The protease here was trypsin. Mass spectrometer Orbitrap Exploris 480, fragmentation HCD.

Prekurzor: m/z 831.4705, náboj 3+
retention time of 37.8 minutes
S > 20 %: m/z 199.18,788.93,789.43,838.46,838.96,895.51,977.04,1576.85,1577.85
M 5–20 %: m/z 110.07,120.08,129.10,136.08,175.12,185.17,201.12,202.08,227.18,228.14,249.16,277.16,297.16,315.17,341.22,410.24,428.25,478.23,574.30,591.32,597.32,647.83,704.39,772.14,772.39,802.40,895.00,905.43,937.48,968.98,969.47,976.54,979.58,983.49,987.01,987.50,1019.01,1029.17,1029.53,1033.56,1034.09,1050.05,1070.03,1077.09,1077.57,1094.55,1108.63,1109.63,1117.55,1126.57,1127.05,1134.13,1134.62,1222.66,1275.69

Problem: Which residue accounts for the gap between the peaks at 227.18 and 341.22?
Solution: Taking the difference yields 114.04, in agreement with asparagine (N), residue mass 114.04.

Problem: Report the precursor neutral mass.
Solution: Neutral mass: 2491.390 Da; formula: (m/z − 1.00728) × 3.

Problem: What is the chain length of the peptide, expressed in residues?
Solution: Residues: 21.

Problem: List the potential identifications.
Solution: LINSLYIVPEELEQHNLKLAR
Confidence in the match: secure, 99%

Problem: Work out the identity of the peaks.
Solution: 110.07 [H immonium] | 136.08 [Y immonium] | 175.12 [y1] | 199.18 [a2] | 227.18 [b2] | 297.16 [int INS-H2O] | 315.17 [int INS] | 341.22 [b3] | 410.24 [b4-H2O] | 428.25 [b4] | 478.23 [int NSLY] | 788.93 [y13++] | 838.46 [y14++] | 838.96 [y14++ isotope] | 895.00 [y15++] | 976.54 [y16++] | 979.58 [y8] | 1108.63 [y9] | 1109.63 [y9 isotope] | 1576.85 [y13] | 1577.85 [y13 isotope]

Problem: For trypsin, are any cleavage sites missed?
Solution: 1 left uncut: after K18.